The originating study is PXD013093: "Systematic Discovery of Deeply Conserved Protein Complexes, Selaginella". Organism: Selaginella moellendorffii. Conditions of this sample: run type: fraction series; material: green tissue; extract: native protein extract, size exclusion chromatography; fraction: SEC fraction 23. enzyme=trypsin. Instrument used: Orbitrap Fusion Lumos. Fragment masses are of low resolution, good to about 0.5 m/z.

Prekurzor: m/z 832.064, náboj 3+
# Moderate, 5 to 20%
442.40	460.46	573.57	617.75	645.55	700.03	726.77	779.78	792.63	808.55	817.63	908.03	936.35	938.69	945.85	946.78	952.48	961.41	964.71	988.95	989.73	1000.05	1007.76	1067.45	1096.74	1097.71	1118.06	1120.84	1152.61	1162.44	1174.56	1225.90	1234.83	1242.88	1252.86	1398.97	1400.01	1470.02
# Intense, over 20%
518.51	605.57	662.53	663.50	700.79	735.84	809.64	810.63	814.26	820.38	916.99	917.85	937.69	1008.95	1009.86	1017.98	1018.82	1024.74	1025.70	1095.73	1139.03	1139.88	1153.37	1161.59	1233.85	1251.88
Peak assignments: none
Match: no reliable match